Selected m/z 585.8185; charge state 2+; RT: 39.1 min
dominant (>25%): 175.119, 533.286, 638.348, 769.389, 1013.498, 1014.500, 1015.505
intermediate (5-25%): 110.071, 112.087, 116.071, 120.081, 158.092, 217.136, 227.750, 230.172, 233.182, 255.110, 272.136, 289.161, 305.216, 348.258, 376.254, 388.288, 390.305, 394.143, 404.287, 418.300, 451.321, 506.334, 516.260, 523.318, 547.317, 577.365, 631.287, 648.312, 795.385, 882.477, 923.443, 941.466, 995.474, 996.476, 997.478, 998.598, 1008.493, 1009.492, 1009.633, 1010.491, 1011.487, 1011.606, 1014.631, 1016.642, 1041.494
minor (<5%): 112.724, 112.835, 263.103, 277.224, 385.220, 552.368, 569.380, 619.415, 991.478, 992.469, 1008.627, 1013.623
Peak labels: 112.087 (imm. R-NH3), 120.081 (imm. F), 158.092 (y1-NH3), 175.119 (y1), 272.136 (y2-NH3), 289.161 (y2), 305.216 (cleaved tag), 348.258 (a1), 376.254 (b1), 385.220 (y3-NH3), 394.143 (int. FDM), 516.260 (y4-NH3), 523.318 (b2), 533.286 (y4), 631.287 (y5-NH3), 638.348 (b3), 648.312 (y5), 769.389 (b4), 795.385 (y6), 882.477 (b5)
Putative peptide: [TMTpro]-AFDMINR (0.99)
Modified residues: a TMTpro tag on the N-terminus; Elemental formula: C45[13C]7H84N12[15N]2O14S; Monoisotopic mass: 1169.6188 Da; Mass error: +3.1 ppm; Backbone bonds with an ion: 6 of 6; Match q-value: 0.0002; Protein: Probable serine carboxypeptidase CPVL (CPVL, Q9H3G5); Observed mass: 1169.622 Da; Order not fixed by the main ion series: none

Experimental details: Sampled organism(s): Homo sapiens. Experimental condition: material: cells. Digestion: trypsin. Spectra were acquired by HCD fragmentation.